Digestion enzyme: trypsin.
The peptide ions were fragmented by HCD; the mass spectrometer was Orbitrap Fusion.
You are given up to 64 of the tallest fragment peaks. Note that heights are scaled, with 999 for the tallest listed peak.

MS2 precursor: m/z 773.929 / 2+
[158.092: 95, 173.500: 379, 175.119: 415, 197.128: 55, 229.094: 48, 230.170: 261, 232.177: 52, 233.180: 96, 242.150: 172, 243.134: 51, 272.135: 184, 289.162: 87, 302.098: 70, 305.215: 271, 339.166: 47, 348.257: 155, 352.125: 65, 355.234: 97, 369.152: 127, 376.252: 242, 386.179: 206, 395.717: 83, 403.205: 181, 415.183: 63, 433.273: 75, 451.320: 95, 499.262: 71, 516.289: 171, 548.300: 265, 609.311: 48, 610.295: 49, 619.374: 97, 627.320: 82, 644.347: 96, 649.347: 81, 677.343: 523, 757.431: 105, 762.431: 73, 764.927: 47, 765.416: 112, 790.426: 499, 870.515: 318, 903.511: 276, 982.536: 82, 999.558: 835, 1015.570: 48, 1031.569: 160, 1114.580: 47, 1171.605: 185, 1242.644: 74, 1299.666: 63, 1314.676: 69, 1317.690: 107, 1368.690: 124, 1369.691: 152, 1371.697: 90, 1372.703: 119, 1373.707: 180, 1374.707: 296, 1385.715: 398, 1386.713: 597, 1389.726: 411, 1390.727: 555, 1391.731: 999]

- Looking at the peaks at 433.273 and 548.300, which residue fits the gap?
  The spacing comes out at 115.027. That corresponds to aspartate (D), residue mass 115.027.

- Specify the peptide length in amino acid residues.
  Length: 11 residues.

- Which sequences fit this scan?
  (tmtpro)-AGDEILQINNR
How sure: high

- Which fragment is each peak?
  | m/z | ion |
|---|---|
| 175.12 | y(1) +R |
| 289.16 | y(2) +N |
| 403.21 | y(3) +N |
| 516.29 | y(4) +I |
| 644.35 | y(5) +Q |
| 757.43 | y(6) +L |
| 870.52 | y(7) +I |
| 999.56 | y(8) +E |
| 1114.58 | y(9) +D |
| 1171.61 | y(10) +G |
| 376.25 | b(1) +(tmtpro)-A |
| 433.27 | b(2) +G |
| 548.30 | b(3) +D |
| 677.34 | b(4) +E |
| 790.43 | b(5) +I |
| 903.51 | b(6) +L |
| 1031.57 | b(7) +Q |
| 158.09 | y(1)-17 |
| 272.14 | y(2)-17 |
| 386.18 | y(3)-17 |
| 499.26 | y(4)-17 |
| 627.32 | y(5)-17 |
| 982.54 | y(8)-17 |
| 348.26 | a(1) |
| 649.35 | a(4) |
| 762.43 | a(5) |
| 764.93 | p-18(2+) |
| 765.42 | p-17(2+) |
| 229.09 | int(NN) |
| 242.15 | int(LQ) |
| 243.13 | int(EI) |
| 302.10 | int(GDE) |
| 355.23 | int(ILQ) |
| 415.18 | int(GDEI) |
| 305.22 | intact tag |

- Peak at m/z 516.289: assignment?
  m/z 516.289 is labelled y(4), which refers to the last 4 residues (INNR), charge 1+.

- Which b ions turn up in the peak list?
  b1, b2, b3, b4, b5, b6 and b7.

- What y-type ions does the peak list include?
  y1, y2, y3, y4, y5, y6, y7, y8, y9 and y10.